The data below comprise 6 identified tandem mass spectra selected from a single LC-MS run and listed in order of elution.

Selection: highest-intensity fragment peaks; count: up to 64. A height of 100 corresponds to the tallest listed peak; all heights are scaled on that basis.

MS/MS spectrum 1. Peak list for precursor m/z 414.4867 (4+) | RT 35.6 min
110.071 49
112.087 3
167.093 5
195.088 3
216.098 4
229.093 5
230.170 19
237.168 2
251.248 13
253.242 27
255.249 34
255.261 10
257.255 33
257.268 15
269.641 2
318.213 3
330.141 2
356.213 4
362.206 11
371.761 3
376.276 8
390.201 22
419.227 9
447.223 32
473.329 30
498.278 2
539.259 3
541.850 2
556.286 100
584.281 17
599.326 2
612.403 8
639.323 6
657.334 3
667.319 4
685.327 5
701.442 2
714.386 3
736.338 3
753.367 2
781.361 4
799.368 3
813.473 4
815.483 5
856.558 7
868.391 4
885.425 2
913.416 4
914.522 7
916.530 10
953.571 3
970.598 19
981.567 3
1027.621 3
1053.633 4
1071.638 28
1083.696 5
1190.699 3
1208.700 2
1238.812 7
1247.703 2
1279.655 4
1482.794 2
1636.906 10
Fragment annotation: 376.276 = y1 +K[+229.1629] | 473.329 = y2 +P | 237.168 = y2^2 | 371.761 = y4^2 +LR | 856.558 = y5 +N | 970.598 = y6 +N | 1071.638 = y7 +T | 1208.700 = y8 +H | 390.201 = b1 +[+229.1629]-C[+57.0215] | 447.223 = b2 +G | 584.281 = b3 +H | 685.327 = b4 +T | 799.368 = b5 +N | 913.416 = b6 +N | 1279.655 = b9 +LRP | 612.403 = y3-NH3 | 953.571 = y6-NH3 | 1053.633 = y7-H2O | 1190.699 = y8-H2O | 667.319 = b4-H2O | 781.361 = b5-H2O | 362.206 = a1 | 419.227 = a2 | 556.286 = a3 | 657.334 = a4 | 885.425 = a6 | 167.093 = internal GH-CO | 195.088 = internal GH | 216.098 = internal TN | 229.093 = internal NN | 330.141 = internal TNN | 498.278 = internal NNLR | 110.071 = immonium H | 112.087 = immonium R-NH3 | 230.170 = intact tag
Hits:
#1 [+229.1629]-C[+57.0215]GHTNNLRPK[+229.1629] (very high)

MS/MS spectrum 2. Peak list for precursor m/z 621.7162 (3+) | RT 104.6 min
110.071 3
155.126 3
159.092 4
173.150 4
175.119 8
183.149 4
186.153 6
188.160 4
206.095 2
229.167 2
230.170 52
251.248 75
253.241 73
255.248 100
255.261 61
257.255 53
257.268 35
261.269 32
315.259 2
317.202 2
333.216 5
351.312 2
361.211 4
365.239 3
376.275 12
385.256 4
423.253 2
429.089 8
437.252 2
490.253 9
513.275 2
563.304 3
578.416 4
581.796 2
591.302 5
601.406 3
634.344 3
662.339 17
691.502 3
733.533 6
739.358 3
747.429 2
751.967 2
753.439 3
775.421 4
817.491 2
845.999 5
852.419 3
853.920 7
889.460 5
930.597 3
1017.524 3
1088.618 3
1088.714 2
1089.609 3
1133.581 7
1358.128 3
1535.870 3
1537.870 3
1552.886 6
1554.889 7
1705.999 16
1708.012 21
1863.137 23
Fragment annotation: 376.275 = y1 +K[+229.1629] | 733.533 = y2 +K[+229.1629] | 1088.714 = y5 +NQL | 601.406 = y6^2 +L | 751.967 = y9^2 +ETA | 361.211 = b1 +[+229.1629]-M | 490.253 = b2 +E | 591.302 = b3 +T | 662.339 = b4 +A | 775.421 = b5 +L | 889.460 = b6 +N | 1017.524 = b7 +Q | 333.216 = a1 | 563.304 = a3 | 634.344 = a4 | 747.429 = a5 | 1863.137 = prec | 230.170 = intact tag
Hits:
#1 [+229.1629]-METALNQLK[+229.1629]K[+229.1629] (high)

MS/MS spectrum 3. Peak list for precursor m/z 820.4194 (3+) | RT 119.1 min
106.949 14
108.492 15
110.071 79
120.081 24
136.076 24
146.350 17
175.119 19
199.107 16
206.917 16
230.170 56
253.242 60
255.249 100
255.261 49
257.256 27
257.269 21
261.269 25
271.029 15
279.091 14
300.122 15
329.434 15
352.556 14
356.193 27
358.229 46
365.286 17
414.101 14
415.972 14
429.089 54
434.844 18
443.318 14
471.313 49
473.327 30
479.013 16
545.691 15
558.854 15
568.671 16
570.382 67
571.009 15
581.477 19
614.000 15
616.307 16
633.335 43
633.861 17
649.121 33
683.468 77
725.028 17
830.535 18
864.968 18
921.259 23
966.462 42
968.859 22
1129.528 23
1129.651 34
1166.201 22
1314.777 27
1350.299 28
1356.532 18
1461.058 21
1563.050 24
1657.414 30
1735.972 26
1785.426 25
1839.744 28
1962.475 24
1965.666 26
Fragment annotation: 175.119 = y1 +R | 633.335 = y5 | 358.229 = b1 +[+229.1629]-Q | 471.313 = b2 +L | 570.382 = b3 +V | 683.468 = b4 +I | 830.535 = b5 +F | 1129.651 = b8 +QGN | 633.861 = b9^2 +H | 356.193 = y3-NH3 | 616.307 = y5-NH3 | 1129.528 = y9-CH4SO | 443.318 = a2 | 110.071 = immonium H | 120.081 = immonium F | 136.076 = immonium Y | 230.170 = intact tag
Hits:
#1 [+229.1629]-QLVIFQGNHYM[+15.9949]YSPYPTR (very high)

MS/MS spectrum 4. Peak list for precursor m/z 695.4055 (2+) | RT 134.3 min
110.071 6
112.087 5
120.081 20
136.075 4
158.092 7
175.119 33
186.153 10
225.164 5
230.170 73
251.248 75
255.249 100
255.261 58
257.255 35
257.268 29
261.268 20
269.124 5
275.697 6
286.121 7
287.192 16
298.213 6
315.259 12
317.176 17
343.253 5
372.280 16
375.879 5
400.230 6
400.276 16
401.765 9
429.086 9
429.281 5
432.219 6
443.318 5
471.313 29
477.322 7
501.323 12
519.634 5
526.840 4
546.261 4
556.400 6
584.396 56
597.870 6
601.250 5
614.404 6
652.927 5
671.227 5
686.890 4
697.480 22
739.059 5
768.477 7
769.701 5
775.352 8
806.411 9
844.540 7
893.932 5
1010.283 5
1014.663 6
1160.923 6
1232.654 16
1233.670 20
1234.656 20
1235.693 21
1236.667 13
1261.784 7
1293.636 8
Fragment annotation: 175.119 = y1 +R | 432.219 = y3 +QE | 546.261 = y4 +N | 806.411 = y6 +IF | 287.192 = b1 +[+229.1629]-G | 400.276 = b2 +L | 471.313 = b3 +A | 584.396 = b4 +L | 697.480 = b5 +I | 844.540 = b6 +F | 158.092 = y1-NH3 | 372.280 = a2 | 443.318 = a3 | 556.400 = a4 | 686.890 = prec-NH3^2 | 298.213 = internal LAL | 112.087 = immonium R-NH3 | 120.081 = immonium F | 230.170 = intact tag
Hits:
#1 [+229.1629]-GLALIFNQER (very high)

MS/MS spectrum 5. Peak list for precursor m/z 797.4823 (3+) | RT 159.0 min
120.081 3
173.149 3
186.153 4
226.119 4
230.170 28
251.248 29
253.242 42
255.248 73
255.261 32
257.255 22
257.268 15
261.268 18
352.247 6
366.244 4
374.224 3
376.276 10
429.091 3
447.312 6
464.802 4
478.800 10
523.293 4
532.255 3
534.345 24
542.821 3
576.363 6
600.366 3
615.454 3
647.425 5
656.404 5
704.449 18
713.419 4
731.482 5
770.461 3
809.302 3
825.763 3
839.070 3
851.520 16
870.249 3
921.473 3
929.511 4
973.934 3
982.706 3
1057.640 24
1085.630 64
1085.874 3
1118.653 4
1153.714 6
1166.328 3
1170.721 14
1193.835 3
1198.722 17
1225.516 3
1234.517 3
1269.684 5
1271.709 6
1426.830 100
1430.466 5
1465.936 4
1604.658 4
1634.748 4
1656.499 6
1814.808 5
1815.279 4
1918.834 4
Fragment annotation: 376.276 = y1 +K[+229.1629] | 447.312 = y2 +A | 534.345 = y3 +S | 647.425 = y4 +I | 704.449 = y5 +G | 851.520 = y6 +F | 374.224 = b2 +[+229.1629]-SG | 731.482 = b3 +K[+229.1629] | 366.244 = b3^2 | 478.800 = b5^2 +PQ | 1085.630 = b6 +E | 1198.722 = b7 +L | 656.404 = b8^2 +L | 1426.830 = b9 +D | 770.461 = b10^2 +I | 1057.640 = a6 | 1170.721 = a7 | 120.081 = immonium F | 230.170 = intact tag
Hits:
#1 [+229.1629]-SGK[+229.1629]PQELLDIFGISAK[+229.1629] (very high)

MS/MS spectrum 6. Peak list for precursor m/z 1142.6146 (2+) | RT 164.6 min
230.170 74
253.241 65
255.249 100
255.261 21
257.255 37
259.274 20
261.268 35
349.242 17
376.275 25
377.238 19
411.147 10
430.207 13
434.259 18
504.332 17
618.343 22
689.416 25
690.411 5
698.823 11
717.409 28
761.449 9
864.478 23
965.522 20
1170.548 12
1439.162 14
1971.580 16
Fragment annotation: 376.275 = y1 +K[+229.1629] | 504.332 = y2 +Q | 690.411 = y3 +W | 761.449 = y4 +A | 377.238 = b1 +[+229.1629]-F | 434.259 = b2 +G | 618.343 = b4 +PS | 717.409 = b5 +V | 864.478 = b6 +F | 965.522 = b7 +T | 349.242 = a1 | 689.416 = a5 | 430.207 = internal PGFQ | 230.170 = intact tag
Hits:
#1 [+229.1629]-FGPSVFTPGFQEAWQK[+229.1629] (very high)

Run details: The sample material stems from Cyprinodon variegatus. Cleaved with trypsin. The mass spectrometer was LTQ Orbitrap Elite.